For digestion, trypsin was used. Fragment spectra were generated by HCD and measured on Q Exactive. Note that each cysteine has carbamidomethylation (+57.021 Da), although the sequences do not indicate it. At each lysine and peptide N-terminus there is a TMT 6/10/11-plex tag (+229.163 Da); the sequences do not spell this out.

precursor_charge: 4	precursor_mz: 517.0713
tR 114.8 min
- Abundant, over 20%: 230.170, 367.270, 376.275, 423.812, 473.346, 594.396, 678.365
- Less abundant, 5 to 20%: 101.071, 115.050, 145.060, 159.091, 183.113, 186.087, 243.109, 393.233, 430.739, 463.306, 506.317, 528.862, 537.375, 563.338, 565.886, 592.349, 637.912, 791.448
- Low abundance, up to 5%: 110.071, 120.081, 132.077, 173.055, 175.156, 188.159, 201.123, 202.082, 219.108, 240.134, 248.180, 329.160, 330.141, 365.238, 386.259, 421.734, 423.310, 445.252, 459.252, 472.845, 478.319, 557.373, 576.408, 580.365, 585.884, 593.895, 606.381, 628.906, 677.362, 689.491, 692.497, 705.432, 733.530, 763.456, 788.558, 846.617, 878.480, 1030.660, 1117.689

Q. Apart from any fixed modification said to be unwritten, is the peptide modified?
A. Nope.

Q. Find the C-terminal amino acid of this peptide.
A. Lysine [K].

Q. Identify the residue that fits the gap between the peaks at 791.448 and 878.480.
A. Subtraction gives 87.032, which matches the residue mass of serine (S) (87.032).

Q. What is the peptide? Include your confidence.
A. YLGDLSGGQVLKK
Assignment confidence: secure, 99%

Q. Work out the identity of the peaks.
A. 376.275 = y1 +K | 733.530 = y2 +K | 367.270 = y2^2 | 846.617 = y3 +L | 423.812 = y3^2 | 473.346 = y4^2 +V | 537.375 = y5^2 +Q | 565.886 = y6^2 +G | 594.396 = y7^2 +G | 637.912 = y8^2 +S | 463.306 = y9^3 +L | 393.233 = b1 +Y | 506.317 = b2 +L | 563.338 = b3 +G | 678.365 = b4 +D | 791.448 = b5 +L | 878.480 = b6 +S | 528.862 = y5-17^2 | 557.373 = y6-17^2 | 585.884 = y7-17^2 | 628.906 = y8-18^2 | 365.238 = a1 | 478.319 = a2 | 763.456 = a5 | 115.050 = internal GG | 145.060 = internal SG | 173.055 = internal GD | 183.113 = internal LS-18 | 186.087 = internal GQ | 201.123 = internal LS | 202.082 = internal SGG | 243.109 = internal GGQ | 330.141 = internal SGGQ | 101.071 = imm(Q) | 230.170 = tag ion